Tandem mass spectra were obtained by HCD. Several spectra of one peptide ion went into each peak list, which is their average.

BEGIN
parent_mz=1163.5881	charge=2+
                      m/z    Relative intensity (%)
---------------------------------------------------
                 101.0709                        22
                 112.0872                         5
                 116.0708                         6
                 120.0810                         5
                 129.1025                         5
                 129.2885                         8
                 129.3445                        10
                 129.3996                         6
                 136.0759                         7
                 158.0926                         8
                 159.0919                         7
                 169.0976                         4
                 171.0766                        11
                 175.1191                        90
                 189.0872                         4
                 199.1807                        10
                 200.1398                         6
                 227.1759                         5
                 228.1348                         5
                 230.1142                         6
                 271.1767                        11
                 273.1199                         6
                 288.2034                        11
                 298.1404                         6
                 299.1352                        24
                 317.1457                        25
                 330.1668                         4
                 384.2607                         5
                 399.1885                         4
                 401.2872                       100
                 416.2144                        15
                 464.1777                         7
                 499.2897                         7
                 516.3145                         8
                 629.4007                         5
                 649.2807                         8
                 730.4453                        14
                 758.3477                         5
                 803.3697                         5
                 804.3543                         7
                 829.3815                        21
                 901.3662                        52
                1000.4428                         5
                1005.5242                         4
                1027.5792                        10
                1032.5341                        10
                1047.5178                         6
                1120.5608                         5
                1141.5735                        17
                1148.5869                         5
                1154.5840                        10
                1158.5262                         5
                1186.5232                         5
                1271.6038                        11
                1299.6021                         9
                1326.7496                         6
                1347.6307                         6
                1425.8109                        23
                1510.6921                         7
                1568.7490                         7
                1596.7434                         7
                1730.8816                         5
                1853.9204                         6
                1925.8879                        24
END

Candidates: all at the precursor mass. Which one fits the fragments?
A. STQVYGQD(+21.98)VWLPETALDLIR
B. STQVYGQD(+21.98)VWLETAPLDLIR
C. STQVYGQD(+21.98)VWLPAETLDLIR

C = STQVYGQD(+21.98)VWLPAETLDLIR. Tally of matched b and y ions: 17 for A, 17 for B and 19 for C.

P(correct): 99%
Annotated peaks: y1+ = 175.12; y2+ = 288.20; y3+ = 401.29; y4+ = 516.31; y5+ = 629.40; y6+ = 730.45; y9+ = 1027.58; y11+ = 1326.75; y12+ = 1425.81; y17++ = 1005.52; b2+ = 189.09; b3+ = 317.15; b4+ = 416.21; b8+ = 901.37; b9+ = 1000.44; b10+ = 1186.52; b11+ = 1299.60; b14+ = 1596.74; b17+ = 1925.89; y1-NH3+ = 158.09; y2-NH3+ = 271.18; y3-NH3+ = 384.26; y4-NH3+ = 499.29; y15-NH3+ = 1730.88; b2-H2O+ = 171.08; b3-H2O+ = 299.14; b4-NH3+ = 399.19; a10+ = 1158.53; a11+ = 1271.60; a14+ = 1568.75; precursor-H2O++ = 1154.58; PA internal = 169.10; LI-CO internal = 199.18; QV-CO internal = 200.14; LI internal = 227.18; QV internal = 228.13; TQ internal = 230.11; PAE internal = 298.14; TLD internal = 330.17; imm Q = 101.07; imm R-NH3 = 112.09; imm Y = 136.08; imm W = 159.09